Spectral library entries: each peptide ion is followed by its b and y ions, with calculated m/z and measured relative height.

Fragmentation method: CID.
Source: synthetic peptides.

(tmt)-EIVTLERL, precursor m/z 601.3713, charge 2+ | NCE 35
288.203 24 y2
359.213 29 b1
422.269 29 y7(2+)
472.297 29 b2
535.824 100 b7(2+)
571.365 41 b3
631.377 12 y5
672.413 29 b4
730.446 24 y6
785.497 24 b5
843.530 35 y7
914.540 53 b6

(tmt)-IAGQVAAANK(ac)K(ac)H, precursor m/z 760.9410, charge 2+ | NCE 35
326.182 25 y2
343.254 20 b1
414.291 15 b2
461.759 1 y8(2+)
471.313 8 b3
496.288 17 y3
525.788 1 y9(2+)
554.299 1 y10(2+)
589.817 5 y11(2+)
598.353 52 b10(2+)
599.371 51 b4
610.331 33 y4
681.368 27 y5
683.406 13 b11(2+)
698.440 58 b5
752.405 69 y6
769.477 40 b6
823.442 30 y7
840.514 54 b7
911.551 58 b8
922.510 16 y8
1025.594 35 b9
1107.591 17 y10
1178.628 26 y11
1195.700 60 b10
1365.805 100 b11

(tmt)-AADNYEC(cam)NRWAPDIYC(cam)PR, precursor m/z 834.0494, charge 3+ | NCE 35
272.172 3 y2
301.207 4 b1
372.244 3 b2
432.202 3 y3
460.718 3 y7(2+)
487.271 24 b3
589.277 4 y9(2+)
595.266 4 y4
601.314 5 b4
662.301 14 b9(2+)
667.327 5 y10(2+)
708.350 58 y5
724.349 5 y11(2+)
755.341 9 b10(2+)
764.378 4 b5
790.859 30 b11(2+)
804.364 38 y12(2+)
823.377 3 y6
839.386 7 b12(2+)
893.420 12 b6
896.899 100 b13(2+)
920.429 18 y7
950.417 4 y14(2+)
953.441 7 b14(2+)
991.467 9 y8
1007.438 57 y15(2+)
1034.973 12 b15(2+)
1053.451 3 b7
1064.952 8 y16(2+)
1100.470 15 y17(2+)
1114.988 11 b16(2+)
1163.515 11 b17(2+)
1167.494 1 b8
1177.546 11 y9
1323.595 1 b9
1509.674 7 b10
1580.711 1 b11

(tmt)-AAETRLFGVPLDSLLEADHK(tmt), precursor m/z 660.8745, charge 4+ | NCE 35
257.171 26 y2(2+)
301.207 2 b1
314.684 6 y3(2+)
350.203 16 y4(2+)
372.244 5 b2
376.276 41 y1
379.722 6 b5(2+)
414.724 10 y5(2+)
436.264 1 b6(2+)
471.266 12 y6(2+)
501.287 65 b3
509.798 2 b7(2+)
513.335 52 y2
527.808 2 y7(2+)
538.309 5 b8(2+)
571.324 21 y8(2+)
587.843 41 b9(2+)
602.335 1 b4
628.362 26 y3
636.369 2 b10(2+)
692.911 14 b11(2+)
699.399 22 y4
714.070 100 y17(3+)
733.906 11 y11(2+)
750.425 32 b12(2+)
755.741 5 b19(3+)
757.085 2 y18(3+)
780.764 4 y19(3+)
783.440 2 y12(2+)
793.941 31 b13(2+)
811.951 6 y13(2+)
828.441 36 y5
850.483 84 b14(2+)
885.485 2 y14(2+)
907.025 31 b15(2+)
941.525 7 y6
942.027 7 y15(2+)
971.546 36 b16(2+)
1007.065 12 b17(2+)
1064.578 51 b18(2+)
1174.678 5 b9

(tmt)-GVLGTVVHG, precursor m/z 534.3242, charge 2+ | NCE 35
213.098 28 y2
312.167 7 y3
386.260 3 b2
411.235 1 y4
496.808 41 b8(2+)
499.344 5 b3
512.283 4 y5
556.366 3 b4
569.304 2 y6
657.413 8 b5
682.388 1 y7
756.482 34 b6
855.550 100 b7

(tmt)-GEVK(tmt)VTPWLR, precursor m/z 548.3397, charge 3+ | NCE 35
175.119 18 y1
287.192 2 b1
288.203 3 y2
416.234 20 b2
436.784 27 b4(2+)
474.282 2 y3
486.318 45 b5(2+)
515.303 31 b3
536.842 100 b6(2+)
564.858 7 y7(2+)
571.335 19 y4
585.368 3 b7(2+)
614.392 34 y8(2+)
672.383 9 y5
678.408 87 b8(2+)
678.914 69 y9(2+)
734.950 62 b9(2+)
771.451 6 y6
872.561 1 b4
971.629 2 b5
1072.677 4 b6

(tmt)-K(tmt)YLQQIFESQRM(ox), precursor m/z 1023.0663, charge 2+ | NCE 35
537.245 1 y4
587.428 3 b1
750.491 2 b2
754.948 4 b8(2+)
862.493 2 b10(2+)
863.576 2 b3
926.440 5 y7
940.543 15 b11(2+)
991.634 100 b4
1119.693 3 b5
1232.777 3 b6
1379.845 2 b7
1458.705 1 y11
1508.888 4 b8

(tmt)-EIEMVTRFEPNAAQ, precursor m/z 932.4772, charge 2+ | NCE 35
359.213 18 b1
472.297 11 b2
500.246 17 y5
544.802 9 b7(2+)
601.339 30 b3
618.336 6 b8(2+)
629.289 1 y6
682.858 47 b9(2+)
731.384 7 b10(2+)
732.380 22 b4
753.375 3 y13(2+)
776.357 2 y7
788.406 36 b11(2+)
823.924 90 b12(2+)
831.448 23 b5
859.443 100 b13(2+)
1033.506 17 y9
1088.597 10 b7
1132.575 12 y10
1235.666 6 b8
1263.615 23 y11
1364.708 48 b9
1392.658 17 y12
1461.761 1 b10
1505.742 17 y13
1575.804 2 b11
1646.841 2 b12
1717.878 5 b13

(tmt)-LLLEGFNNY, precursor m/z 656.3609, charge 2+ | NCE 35
296.124 15 y2
343.254 7 b1
410.167 26 y3
456.338 27 b2
557.235 34 y4
569.422 75 b3
614.257 21 y5
698.465 80 b4
743.299 26 y6
755.486 31 b5
856.384 13 y7
902.555 100 b6
969.468 3 y8
1016.598 46 b7
1130.641 14 b8

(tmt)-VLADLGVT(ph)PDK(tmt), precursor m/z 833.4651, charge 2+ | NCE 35
329.239 7 b1
376.276 61 y1
434.723 2 y5(2+)
442.323 7 b2
463.233 4 y6(2+)
491.303 7 y2
513.360 7 b3
577.289 3 y8(2+)
588.355 100 y3
628.387 44 b4
669.349 5 y10(2+)
741.471 21 b5
769.369 15 y4
798.492 15 b6
868.438 5 y5
897.561 17 b7
925.459 6 y6
1038.543 16 y7
1078.575 2 b8
1153.570 5 y8
1175.627 2 b9
1224.607 3 y9
1290.654 20 b10
1337.692 4 y10

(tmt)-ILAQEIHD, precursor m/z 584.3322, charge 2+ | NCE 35
271.104 34 y2
343.254 3 b1
384.188 20 y3
456.338 5 b2
513.230 3 y4
517.813 78 b7(2+)
527.375 18 b3
641.289 1 y5
655.434 7 b4
712.326 3 y6
784.477 58 b5
825.410 4 y7
897.561 100 b6

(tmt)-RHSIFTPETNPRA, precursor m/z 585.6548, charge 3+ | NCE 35
229.130 2 y4(2+)
262.169 4 b2(2+)
279.653 2 y5(2+)
305.685 11 b3(2+)
343.209 11 y3
344.175 13 y6(2+)
362.227 18 b4(2+)
386.271 11 b1
392.701 33 y7(2+)
435.761 47 b5(2+)
443.225 11 y8(2+)
457.252 16 y4
486.285 36 b6(2+)
516.759 18 y9(2+)
523.330 22 b2
534.811 29 b7(2+)
558.299 93 y5
573.301 84 y10(2+)
599.333 47 b8(2+)
616.817 11 y11(2+)
649.856 13 b9(2+)
685.347 22 y12(2+)
687.342 31 y6
706.878 100 b10(2+)
723.446 18 b4
755.404 31 b11(2+)
784.395 87 y7
870.515 9 b5
885.442 16 y8
971.562 7 b6
1032.511 9 y9
1068.615 4 b7
1145.595 2 y10